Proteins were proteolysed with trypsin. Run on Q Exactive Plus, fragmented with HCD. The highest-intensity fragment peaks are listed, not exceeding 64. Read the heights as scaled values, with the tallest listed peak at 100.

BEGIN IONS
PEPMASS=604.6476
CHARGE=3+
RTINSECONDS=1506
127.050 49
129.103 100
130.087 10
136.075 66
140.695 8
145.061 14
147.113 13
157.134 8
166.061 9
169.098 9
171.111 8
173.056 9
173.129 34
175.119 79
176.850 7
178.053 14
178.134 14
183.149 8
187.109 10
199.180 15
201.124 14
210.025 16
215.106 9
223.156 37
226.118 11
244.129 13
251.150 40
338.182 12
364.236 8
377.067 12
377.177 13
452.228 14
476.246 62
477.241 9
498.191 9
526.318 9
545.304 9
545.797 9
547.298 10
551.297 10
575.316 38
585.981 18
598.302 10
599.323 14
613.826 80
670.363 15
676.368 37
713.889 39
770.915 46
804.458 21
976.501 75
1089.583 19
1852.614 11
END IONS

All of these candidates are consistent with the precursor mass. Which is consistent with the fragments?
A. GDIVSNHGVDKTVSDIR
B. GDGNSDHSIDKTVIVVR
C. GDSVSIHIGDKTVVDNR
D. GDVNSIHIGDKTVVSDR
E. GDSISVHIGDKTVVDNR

Answer: D (GDVNSIHIGDKTVVSDR). b and y ions matched in the spectrum: 5 for A, 2 for B, 2 for C, 14 for D and 2 for E.

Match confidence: near certain
Labelled peaks: 613.826 y11 2+, 175.119 y1, 976.501 y9, 476.246 y4, 770.915 y14 2+, 251.150 int. IH, 713.889 y13 2+, 575.316 y5, 223.156 int. IH-CO, 676.368 y6, 173.129 int. SI-CO, 804.458 y7, 1089.583 y10, 670.363 y12 2+, 145.061 a2, 452.228 int. NSIH, 201.124 int. SI, 377.177 y3, 244.129 a3, 338.182 int. SIH, 547.298 y15 3+, 187.109 int. VS, 173.056 b2, 545.304 y10 2+, 169.098 int. VS-H2O, 171.111 int. IG, 364.236 int. IHI